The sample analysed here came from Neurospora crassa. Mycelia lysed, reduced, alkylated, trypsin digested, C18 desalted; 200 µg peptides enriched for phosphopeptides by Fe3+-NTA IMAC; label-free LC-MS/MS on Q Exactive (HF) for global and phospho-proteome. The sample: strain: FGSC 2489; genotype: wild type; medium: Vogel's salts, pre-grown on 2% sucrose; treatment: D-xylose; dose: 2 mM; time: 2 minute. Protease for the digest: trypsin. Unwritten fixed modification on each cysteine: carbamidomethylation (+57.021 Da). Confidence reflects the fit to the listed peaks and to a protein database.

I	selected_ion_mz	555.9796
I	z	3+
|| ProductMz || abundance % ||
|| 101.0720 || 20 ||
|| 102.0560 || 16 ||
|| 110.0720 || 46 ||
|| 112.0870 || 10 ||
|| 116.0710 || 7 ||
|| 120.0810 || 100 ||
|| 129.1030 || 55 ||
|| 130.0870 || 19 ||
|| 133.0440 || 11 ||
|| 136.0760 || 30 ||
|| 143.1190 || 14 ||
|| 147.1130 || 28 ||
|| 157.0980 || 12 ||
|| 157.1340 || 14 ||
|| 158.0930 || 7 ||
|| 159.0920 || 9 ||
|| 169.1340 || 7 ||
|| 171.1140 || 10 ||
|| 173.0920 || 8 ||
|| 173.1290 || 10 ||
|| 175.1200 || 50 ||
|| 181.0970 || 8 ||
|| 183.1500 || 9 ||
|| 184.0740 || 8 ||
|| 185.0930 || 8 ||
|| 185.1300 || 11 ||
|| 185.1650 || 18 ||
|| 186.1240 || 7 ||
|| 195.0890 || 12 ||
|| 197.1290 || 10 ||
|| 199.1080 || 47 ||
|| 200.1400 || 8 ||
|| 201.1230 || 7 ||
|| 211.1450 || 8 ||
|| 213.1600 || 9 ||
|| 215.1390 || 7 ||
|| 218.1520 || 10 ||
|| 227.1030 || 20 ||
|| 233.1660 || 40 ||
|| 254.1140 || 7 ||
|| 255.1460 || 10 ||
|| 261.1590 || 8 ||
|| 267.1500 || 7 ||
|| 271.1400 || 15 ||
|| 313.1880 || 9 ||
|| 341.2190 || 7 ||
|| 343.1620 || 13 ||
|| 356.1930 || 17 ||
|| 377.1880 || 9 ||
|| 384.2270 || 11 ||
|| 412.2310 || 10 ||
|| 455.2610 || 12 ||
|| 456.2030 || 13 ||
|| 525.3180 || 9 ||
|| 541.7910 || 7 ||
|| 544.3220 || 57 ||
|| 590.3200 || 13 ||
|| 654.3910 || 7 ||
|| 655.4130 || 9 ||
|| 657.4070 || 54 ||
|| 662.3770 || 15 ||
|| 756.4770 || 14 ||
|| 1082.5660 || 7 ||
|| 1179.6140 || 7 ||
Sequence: LAQAAPTEQVIGNVVR [confident, 99%]
Elemental formula: C72H124N22O23
Theoretical neutral mass: 1664.9210 Da
Mass error: -2.4 ppm
Cleavages seen: 8 of 15
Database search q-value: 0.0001
Precursor neutral mass: 1664.917 Da
Fragment assignments: imm(Q) = 101.07; imm(E) = 102.06; imm(R-NH3) = 112.09; a2+ = 157.13; y1-NH3+ = 158.09; y1+ = 175.12; b2+ = 185.13; int(AQA) = 271.14; b3+ = 313.19; int(QVI) = 341.22; b4+ = 384.23; b5+ = 455.26; y5+ = 544.32; y6+ = 657.41; y7+ = 756.48